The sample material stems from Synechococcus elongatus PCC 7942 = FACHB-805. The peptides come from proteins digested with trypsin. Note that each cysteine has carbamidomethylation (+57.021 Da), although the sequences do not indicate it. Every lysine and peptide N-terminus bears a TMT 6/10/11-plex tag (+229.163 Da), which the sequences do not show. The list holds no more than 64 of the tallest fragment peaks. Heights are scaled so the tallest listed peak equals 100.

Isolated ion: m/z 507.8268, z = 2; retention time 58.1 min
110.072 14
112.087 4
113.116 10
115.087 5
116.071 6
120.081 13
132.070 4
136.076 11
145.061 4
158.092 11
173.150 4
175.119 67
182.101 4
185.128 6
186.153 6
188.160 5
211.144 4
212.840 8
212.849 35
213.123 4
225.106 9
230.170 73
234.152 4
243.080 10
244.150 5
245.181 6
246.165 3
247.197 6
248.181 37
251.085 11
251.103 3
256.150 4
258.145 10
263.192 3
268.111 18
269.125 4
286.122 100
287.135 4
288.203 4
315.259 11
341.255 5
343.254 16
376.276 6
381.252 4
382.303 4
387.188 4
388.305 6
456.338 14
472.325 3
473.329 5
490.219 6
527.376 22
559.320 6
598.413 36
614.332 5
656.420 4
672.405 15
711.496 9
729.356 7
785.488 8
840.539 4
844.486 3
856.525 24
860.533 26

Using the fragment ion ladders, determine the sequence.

Precursor record: m/z 507.8268 | charge 2+ | neutral mass 1013.639 Da.

From the C-terminus, the y series, with water plus one proton (19.018) as its origin:
y1 175.119: +156.101 = R
y ion 559.320: +384.201 = a gap, left open
y ion 672.405: +113.085 = L/I
From the last y ion to the intact peptide (MH+): 342.24 = L/I with the terminal +229.16

b series, N-terminal end first, starting from the mass of a proton (1.007):
b1 343.254: +342.247 = L/I with the terminal +229.16
b2 456.338: +113.084 = L/I
b3 527.376: +71.038 = A
b4 598.413: +71.037 = A
b5 711.496: +113.083 = L/I
b6 840.539: +129.043 = E
MH+ less water exceeds the last b ion by 156.10, corresponding to R

The assignment is LLAALER, and calculation gives its mass as 1013.644 Da. The ladders do not distinguish L from I.

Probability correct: 99%
Fragment ions: 112.087 (immonium R-NH3), 158.092 (y1-NH3), 175.119 (y1), 230.170 (intact tag), 287.135 (y2-NH3), 315.259 (a1), 343.254 (b1), 456.338 (b2), 527.376 (b3), 559.320 (y5), 598.413 (b4), 672.405 (y6), 711.496 (b5), 840.539 (b6)